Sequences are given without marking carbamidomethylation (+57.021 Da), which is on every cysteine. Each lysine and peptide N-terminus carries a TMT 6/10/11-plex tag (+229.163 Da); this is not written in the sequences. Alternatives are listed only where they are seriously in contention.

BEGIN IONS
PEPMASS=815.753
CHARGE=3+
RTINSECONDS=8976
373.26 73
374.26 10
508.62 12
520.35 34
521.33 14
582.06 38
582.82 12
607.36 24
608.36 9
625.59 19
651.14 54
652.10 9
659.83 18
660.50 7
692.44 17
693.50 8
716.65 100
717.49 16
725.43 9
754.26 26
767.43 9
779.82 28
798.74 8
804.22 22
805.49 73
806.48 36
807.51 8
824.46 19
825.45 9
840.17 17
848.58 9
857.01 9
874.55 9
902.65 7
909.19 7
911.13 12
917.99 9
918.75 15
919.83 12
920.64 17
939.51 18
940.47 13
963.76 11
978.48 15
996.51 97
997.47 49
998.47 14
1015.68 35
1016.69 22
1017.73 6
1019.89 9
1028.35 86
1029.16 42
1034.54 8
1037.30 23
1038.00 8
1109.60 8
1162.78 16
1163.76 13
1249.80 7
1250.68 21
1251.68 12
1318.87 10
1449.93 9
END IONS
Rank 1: YWLLPIFSSLGDGCSFPTR (prob. 99%)
Chemical formula: C112[13C]4H170N25[15N]O30S
Calculated monoisotopic mass: 2444.2401 Da
Matched intensity: 71%
Backbone bonds with an ion: 14 of 18
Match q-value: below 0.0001
Order taken from the database: Y1-L3, P17-R19
Assignments: 716.65 b_10-H2O^2, 996.51 y_9, 1028.35 b_16-H2O^2, 373.26 y_3, 805.49 b_4, 997.47 y_9 isotope, 582.06 b_7^2, 806.48 b_4 isotope, 1015.68 b_6, 520.35 y_4, 754.26 b_11^2, 607.36 y_5, 1037.30 b_16^2, 1016.69 b_6 isotope, 625.59 b_8^2, 824.46 y_7, 939.51 y_8, 692.44 b_3, 840.17 b_13^2, 1162.78 b_7, 978.48 y_9-H2O, 521.33 y_4 isotope, 940.47 y_8 isotope, 1163.76 b_7 isotope, 911.13 b_14-H2O^2, 963.76 b_15^2, 374.26 y_3 isotope, 874.55 a_5, 767.43 y_6, 825.45 y_7 isotope, 1449.93 b_10, 725.43 b_10^2, 608.36 y_5 isotope, 693.50 b_3 isotope, 1109.60 y_10, 1249.80 b_8, 902.65 b_5

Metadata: The sample derives from Homo sapiens. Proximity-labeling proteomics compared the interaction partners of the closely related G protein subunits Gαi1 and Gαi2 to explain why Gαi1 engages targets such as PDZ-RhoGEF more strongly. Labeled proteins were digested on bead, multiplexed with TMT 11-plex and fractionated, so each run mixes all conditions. Proteolytic enzyme: trypsin. For these measurements the instrument was Orbitrap Fusion and fragmentation was done by CID. The fragment scans are low resolution (about ±0.5 m/z).